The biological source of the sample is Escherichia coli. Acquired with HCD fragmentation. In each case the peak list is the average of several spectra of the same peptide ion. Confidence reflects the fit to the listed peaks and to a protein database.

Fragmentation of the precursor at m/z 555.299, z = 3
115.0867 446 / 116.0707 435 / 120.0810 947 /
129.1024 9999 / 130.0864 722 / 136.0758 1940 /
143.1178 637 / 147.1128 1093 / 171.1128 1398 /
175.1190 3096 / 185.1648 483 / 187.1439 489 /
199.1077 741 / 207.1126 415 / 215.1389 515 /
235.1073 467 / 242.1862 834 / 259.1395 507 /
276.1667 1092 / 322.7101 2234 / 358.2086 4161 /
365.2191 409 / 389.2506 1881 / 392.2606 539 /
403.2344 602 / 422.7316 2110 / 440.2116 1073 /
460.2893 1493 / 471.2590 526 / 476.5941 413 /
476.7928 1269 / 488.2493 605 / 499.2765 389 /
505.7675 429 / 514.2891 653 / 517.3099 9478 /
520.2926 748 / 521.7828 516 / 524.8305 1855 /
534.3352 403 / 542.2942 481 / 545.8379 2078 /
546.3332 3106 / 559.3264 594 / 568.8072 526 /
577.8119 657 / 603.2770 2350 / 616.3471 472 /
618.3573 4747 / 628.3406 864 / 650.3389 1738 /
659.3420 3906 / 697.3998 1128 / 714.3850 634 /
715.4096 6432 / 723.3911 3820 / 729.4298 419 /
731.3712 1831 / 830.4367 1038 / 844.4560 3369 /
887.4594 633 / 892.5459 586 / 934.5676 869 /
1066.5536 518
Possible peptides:
1. IKYAM[+57.0215]IGDPTGALTR: 50%
2. [+57.0215]-IKYAMIGDPTGALTR: 50%
Too few site-determining ions to place the modification firmly.
Source protein: Alkyl hydroperoxide reductase C (ahpC, P0AE08)
Location: 92-106
Taxon: Escherichia coli
Peak annotations, assuming the first: {"y5": 517.31, "y7": 715.41, "y6": 618.36, "y7 2+": 358.21, "y1": 175.12, "imm. Y": 136.08, "y3": 389.25, "y4": 460.29, "y7-H2O": 697.40, "y2": 276.17, "y8": 830.44, "b2": 242.19, "y9": 887.46, "y2-NH3": 259.14}